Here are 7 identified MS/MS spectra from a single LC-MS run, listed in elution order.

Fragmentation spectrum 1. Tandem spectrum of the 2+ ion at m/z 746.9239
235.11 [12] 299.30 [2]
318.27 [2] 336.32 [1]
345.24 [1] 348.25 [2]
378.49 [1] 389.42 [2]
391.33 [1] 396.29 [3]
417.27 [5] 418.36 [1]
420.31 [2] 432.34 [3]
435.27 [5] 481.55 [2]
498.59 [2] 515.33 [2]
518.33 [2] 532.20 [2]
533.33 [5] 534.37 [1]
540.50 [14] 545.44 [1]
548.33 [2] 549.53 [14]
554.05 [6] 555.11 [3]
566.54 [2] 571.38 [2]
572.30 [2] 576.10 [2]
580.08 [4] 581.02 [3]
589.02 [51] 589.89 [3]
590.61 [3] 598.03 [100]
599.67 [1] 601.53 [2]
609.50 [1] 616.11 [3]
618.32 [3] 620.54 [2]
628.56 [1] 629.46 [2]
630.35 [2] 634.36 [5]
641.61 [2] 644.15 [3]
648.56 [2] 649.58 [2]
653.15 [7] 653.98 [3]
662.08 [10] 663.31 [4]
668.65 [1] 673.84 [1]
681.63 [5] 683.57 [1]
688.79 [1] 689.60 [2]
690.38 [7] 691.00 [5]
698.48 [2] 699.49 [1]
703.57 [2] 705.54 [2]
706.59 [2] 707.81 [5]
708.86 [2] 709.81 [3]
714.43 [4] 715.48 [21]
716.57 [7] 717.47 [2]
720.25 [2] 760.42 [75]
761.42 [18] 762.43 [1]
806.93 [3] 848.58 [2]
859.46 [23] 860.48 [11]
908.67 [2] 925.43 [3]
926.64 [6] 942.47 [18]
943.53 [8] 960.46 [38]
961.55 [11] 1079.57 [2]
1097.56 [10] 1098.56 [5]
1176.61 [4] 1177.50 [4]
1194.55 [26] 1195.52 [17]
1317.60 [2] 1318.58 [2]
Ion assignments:
432.34: y4
663.31: y6
760.42: y7
859.46: y8
960.46: y9
1097.56: y10
549.53: y10^2
1194.55: y11
598.03: y11^2
662.08: y12^2
690.38: y13^2
396.29: b4
533.33: b5
634.36: b6
942.47: y9-H2O
540.50: y10-H2O^2
1176.61: y11-H2O
1177.50: y11-NH3
589.02: y11-H2O^2
715.48: b7-H2O
534.37: b5 13C
716.57: b7-H2O 13C
761.42: y7 13C
860.48: y8 13C
943.53: y9-H2O 13C
961.55: y9 13C
1098.56: y10 13C
1195.52: y11 13C
Proposed sequence: IGKPHTVPCKVTGR (high)
Species: Homo sapiens

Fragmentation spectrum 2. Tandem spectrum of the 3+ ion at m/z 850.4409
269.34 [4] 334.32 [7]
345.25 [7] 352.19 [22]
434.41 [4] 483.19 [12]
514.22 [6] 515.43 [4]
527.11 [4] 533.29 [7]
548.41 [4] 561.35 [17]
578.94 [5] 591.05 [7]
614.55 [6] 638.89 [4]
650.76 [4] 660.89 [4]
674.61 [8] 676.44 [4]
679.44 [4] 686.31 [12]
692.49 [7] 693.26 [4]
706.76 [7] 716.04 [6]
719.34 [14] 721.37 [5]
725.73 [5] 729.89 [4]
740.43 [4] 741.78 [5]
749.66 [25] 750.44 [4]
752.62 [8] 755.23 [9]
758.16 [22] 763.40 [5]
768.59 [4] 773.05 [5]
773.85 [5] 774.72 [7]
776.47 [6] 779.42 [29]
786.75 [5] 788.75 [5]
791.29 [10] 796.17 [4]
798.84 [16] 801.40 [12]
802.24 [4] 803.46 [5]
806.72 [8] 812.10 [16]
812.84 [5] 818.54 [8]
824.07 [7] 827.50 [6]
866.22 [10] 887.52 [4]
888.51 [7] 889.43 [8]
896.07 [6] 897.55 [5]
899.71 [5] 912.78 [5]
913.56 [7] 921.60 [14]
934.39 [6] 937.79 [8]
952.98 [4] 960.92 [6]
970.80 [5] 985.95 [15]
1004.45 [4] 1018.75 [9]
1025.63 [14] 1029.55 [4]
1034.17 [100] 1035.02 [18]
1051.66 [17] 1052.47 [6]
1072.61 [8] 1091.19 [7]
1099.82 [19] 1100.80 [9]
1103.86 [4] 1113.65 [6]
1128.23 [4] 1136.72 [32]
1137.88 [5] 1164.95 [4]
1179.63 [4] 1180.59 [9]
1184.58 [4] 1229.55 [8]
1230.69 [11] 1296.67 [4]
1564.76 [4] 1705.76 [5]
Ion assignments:
514.22: y4
937.79: y8
1051.66: y9
1179.63: y10
921.60: y16^2
985.95: y17^2
1034.17: y18^2
1099.82: y19^2
779.42: y20^3
812.10: y21^3
352.19: b3
483.19: b4
1184.58: b10
686.31: b12^2
749.66: b13^2
1018.75: b18^2
1136.72: b20^2
758.16: b20^3
827.50: b7-H2O
1052.47: y9 13C
Proposed sequence: DVHMPKHPELADKNVPNLHVMK (very high)
Modified residues: none
Explained intensity: 42%

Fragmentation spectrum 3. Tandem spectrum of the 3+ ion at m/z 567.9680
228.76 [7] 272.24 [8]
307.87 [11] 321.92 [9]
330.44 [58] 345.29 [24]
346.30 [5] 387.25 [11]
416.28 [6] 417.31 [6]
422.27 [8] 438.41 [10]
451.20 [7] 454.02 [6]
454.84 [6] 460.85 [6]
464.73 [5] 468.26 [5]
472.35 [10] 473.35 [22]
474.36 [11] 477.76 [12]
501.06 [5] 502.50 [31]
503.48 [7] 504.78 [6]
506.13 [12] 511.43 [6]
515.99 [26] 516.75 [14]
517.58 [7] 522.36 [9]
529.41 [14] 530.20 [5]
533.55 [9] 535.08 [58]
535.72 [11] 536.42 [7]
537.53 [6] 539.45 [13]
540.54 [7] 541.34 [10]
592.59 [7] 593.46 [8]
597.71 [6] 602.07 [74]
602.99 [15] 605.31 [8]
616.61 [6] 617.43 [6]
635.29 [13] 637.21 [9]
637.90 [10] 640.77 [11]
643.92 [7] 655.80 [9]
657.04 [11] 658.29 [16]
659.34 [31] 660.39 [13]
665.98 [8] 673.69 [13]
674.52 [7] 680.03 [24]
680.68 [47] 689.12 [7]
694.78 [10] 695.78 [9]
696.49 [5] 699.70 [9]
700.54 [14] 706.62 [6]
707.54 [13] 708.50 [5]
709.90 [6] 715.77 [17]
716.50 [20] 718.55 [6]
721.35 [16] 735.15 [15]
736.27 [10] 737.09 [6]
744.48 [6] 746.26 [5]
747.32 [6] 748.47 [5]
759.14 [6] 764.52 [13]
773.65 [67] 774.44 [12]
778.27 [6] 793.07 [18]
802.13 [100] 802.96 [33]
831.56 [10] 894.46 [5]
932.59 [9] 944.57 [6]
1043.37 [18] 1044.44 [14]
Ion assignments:
345.29: y3
473.35: y4
659.34: y5
330.44: y5^2
831.56: y7
932.59: y8
502.50: y9^2
602.07: y11^2
658.29: y12^2
715.77: y13^2
773.65: y14^2
802.13: y15^2
535.08: y15^3
272.24: b3
387.25: b4
464.73: b10^2
1043.37: b11
522.36: b11^2
764.52: b15^2 or y14-H2O^2
660.39: y5 13C
1044.44: b11 13C
Proposed sequence: VGDDIAKATGDWKGLR (very high)
Modified residues: none
Explained intensity: 44%
Species: Homo sapiens

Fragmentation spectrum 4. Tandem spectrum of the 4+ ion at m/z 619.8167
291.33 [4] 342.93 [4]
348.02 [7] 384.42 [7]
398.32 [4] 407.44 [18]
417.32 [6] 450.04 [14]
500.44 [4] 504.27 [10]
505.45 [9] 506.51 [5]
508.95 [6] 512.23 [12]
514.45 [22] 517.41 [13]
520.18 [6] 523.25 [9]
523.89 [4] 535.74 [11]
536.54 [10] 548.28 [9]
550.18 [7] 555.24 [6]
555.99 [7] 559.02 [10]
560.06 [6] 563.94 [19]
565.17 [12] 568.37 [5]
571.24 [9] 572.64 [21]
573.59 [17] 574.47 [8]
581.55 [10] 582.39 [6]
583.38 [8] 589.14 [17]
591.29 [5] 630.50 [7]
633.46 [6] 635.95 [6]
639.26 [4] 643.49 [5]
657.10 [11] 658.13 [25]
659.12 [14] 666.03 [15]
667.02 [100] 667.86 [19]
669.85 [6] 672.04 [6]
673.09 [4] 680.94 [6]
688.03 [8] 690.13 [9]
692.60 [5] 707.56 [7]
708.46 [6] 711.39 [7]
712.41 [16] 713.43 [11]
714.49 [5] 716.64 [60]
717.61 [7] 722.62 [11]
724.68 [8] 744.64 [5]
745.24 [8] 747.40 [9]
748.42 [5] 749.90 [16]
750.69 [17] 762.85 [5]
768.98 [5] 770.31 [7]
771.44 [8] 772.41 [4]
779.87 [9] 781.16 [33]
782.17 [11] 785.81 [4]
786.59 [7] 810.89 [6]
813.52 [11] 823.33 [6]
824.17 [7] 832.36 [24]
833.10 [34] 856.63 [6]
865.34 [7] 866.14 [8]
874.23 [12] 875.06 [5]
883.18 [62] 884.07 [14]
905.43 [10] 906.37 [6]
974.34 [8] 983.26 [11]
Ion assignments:
417.32: y3
504.27: y4
633.46: y5
747.40: y6
905.43: y8
517.41: y9^2
667.02: y12^2
716.64: y13^2
781.16: y14^2
832.36: y15^2
883.18: y16^2
983.26: y18^2
512.23: b4
712.41: b6
813.52: b7
407.44: b7^2
523.25: b9^2
666.03: b12^2
722.62: b13^2
748.42: y6 13C
906.37: y8 13C
Proposed sequence: RQVQSLTCEVDALKGTNESLER (high)
Species: Homo sapiens

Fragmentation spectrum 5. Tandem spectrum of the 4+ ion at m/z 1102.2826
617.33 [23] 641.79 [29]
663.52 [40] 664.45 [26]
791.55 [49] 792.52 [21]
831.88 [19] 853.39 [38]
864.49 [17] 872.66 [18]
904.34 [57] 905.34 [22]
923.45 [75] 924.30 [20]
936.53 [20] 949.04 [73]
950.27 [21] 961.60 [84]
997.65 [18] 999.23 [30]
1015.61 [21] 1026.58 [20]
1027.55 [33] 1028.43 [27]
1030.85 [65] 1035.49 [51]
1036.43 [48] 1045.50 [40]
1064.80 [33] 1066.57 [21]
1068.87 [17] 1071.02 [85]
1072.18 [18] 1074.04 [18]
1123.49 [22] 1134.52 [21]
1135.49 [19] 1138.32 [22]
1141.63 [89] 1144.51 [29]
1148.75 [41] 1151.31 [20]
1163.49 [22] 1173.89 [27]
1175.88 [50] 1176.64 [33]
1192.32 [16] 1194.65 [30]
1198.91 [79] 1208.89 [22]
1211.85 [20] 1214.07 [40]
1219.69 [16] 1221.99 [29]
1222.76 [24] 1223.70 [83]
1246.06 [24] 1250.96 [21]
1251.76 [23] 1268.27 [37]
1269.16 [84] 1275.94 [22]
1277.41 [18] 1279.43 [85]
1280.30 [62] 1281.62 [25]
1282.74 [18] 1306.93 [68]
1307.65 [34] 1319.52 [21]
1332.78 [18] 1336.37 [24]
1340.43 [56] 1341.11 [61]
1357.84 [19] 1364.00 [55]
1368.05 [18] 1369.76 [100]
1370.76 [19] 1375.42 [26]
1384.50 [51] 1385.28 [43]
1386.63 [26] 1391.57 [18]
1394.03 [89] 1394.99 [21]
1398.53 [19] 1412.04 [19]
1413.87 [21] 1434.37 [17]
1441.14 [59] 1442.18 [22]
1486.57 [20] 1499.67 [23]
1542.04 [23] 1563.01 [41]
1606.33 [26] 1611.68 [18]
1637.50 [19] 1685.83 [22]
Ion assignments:
923.45: y8
1281.62: y11
1611.68: y14
1332.78: y23^2
1685.83: b14
1027.55: b18^2
1148.75: b20^2
1198.91: b21^2
1398.53: b24^2
1499.67: b26^2
1214.07: b32^3
924.30: y8 13C
1282.74: y11 13C
Proposed sequence: CHTYTVSLCYHYTLGSSHNQTIRECVKTEQGVSRYTIK (high)
Species: Homo sapiens

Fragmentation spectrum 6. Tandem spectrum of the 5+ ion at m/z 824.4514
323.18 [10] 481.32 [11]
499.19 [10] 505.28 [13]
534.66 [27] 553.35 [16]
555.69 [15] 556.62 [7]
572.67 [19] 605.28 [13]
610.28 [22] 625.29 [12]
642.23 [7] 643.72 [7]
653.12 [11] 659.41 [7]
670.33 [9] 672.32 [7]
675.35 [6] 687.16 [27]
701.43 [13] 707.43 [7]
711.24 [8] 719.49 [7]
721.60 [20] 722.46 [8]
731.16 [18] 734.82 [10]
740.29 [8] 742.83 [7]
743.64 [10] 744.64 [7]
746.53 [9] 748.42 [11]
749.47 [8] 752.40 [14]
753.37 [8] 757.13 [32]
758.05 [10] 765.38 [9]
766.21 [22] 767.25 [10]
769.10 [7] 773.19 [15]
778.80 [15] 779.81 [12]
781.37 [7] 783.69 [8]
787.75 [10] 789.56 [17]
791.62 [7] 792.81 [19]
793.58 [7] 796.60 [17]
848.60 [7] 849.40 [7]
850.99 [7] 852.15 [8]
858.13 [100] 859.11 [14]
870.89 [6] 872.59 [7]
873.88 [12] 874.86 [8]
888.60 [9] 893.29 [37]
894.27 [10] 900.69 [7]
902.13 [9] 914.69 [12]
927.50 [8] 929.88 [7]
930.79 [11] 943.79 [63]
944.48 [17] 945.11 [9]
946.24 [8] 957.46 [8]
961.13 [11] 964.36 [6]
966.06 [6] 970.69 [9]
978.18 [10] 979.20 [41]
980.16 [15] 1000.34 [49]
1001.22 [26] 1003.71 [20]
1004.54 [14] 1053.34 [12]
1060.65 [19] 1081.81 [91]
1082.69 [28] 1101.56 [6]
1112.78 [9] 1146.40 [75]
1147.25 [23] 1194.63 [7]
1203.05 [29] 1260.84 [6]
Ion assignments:
888.60: y8
743.64: y14^2
893.29: y17^2
943.79: y18^2
1000.34: y19^2
1081.81: y20^2
1146.40: y21^2
605.28: b13^2
858.13: b18^2
914.69: b19^2
979.20: b20^2
1060.65: b21^2
849.40: b9-H2O
687.16: b14^2 or y13^2
1203.05: b24^2 or y22^2
Proposed sequence: TTSHGRVGATAAVYSAAILEYLTAEVLELAGNASKDLKVK (high)
Modified residues: none
Explained intensity: 37%

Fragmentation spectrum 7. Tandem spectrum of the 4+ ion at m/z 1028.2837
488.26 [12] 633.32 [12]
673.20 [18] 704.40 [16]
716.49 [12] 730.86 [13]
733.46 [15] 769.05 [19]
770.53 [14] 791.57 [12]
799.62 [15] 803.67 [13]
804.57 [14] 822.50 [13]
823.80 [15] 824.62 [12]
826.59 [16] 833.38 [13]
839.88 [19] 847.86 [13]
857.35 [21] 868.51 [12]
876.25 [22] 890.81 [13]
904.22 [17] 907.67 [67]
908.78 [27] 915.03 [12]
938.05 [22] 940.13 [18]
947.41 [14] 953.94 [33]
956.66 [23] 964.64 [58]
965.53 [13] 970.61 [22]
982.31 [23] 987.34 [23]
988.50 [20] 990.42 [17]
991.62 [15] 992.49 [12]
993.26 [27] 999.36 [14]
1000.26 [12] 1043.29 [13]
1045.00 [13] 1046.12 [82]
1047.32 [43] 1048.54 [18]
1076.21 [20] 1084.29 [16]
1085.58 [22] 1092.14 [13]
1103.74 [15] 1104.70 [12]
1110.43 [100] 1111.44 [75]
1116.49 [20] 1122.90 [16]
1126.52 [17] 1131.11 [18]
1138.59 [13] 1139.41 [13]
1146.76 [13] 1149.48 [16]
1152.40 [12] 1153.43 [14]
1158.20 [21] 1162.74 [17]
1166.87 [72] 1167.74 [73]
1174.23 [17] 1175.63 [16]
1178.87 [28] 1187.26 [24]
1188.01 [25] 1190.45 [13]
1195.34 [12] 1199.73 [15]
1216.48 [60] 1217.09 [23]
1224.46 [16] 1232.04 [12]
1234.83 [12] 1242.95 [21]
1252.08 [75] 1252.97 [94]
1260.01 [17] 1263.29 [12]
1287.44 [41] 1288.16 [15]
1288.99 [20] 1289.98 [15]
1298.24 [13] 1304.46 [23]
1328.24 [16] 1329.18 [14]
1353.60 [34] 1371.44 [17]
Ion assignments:
956.66: y8
964.64: y17^2
1199.73: y21^2
947.41: b8
799.62: b13^2
970.61: b16^2
1092.14: b18^2
Proposed sequence: REFQLGESVKYFLDNLDKLGEPDYIPSQQDILLAR (very high)
Modified residues: none
Explained intensity: 7%
Species: Homo sapiens

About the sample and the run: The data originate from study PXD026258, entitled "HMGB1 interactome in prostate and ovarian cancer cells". The material is from Homo sapiens. The sample was digested using trypsin. The instrument was LTQ Orbitrap Velos, and the fragmentation method was CID. MS2 resolution: low (0.5 m/z tolerance).